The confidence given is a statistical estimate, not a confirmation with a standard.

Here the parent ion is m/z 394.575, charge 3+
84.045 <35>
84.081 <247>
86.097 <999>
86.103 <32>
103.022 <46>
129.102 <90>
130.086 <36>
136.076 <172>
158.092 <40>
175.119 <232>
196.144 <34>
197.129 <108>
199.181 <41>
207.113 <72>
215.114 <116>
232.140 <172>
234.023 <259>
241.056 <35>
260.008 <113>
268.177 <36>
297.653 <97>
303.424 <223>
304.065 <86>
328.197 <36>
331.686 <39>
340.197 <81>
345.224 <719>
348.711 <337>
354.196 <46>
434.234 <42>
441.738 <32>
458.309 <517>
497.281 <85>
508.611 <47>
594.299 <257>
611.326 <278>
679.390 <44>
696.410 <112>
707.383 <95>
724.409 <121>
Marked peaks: {"immonium K-NH3": 84.081, "immonium L/I": 86.097, "y1-NH3+": 158.092, "y1+": 175.119, "y2-NH3+": 215.114, "y2+": 232.140, "b2-NH3+": 268.177, "b5-NH3++": 297.653, "y3-NH3+": 328.197, "y3+": 345.224, "b6-NH3++": 354.196, "y4+": 458.309, "b4+": 497.281, "b5-NH3+": 594.299, "b5+": 611.326, "a6+": 696.410, "b6-NH3+": 707.383, "b6+": 724.409}
Sequence: KRPDNIIIGR
Probability correct: 99%
Close rivals: none
Chemical formula: C51H92N18O14
Share of listed intensity explained: 68%
Bonds covered: 6 of 9
Protein: Ribosome production factor 2 homolog (Dvir\GJ22542, B4M0W7)
Neutral mass: 1180.703 Da
Order taken from the database: K1-D4

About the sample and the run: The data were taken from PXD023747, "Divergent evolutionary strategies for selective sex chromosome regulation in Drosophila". Organism of origin: Drosophila virilis. Sample conditions: treatment: FLAG-only control pull-down; extract: anti-FLAG affinity purification, on-bead tryptic digest. The peptides result from digestion with trypsin. Spectra were acquired by HCD fragmentation; the instrument was Q Exactive HF.